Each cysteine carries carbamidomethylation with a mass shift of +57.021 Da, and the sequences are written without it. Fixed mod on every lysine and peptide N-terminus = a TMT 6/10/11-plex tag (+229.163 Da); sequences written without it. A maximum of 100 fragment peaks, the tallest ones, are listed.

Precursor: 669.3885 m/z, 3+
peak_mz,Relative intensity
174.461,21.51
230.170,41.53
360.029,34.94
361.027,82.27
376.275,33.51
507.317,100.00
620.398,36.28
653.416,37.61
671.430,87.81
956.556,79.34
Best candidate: AIGLSVADLTESIMK (0.90)
Modified residues: only the fixed ones | Chemical formula: C83[13C]8H158N18[15N]2O27S | Monoisotopic mass: 2005.1535 Da | Share of listed intensity explained: 75% | Backbone bonds with an ion: 5 of 14 | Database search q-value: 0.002 | Observed mass: 2005.144 Da
Ions assigned:
230.170  intact tag
376.275  y1
507.317  y2
620.398  y3
653.416  b5-H2O
671.430  b5
956.556  b8

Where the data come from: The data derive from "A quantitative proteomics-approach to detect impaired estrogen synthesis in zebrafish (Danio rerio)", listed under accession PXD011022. The sample was obtained from Danio rerio. Proteins were subjected to digestion with trypsin. The mass spectrometer used for acquisition was Q Exactive.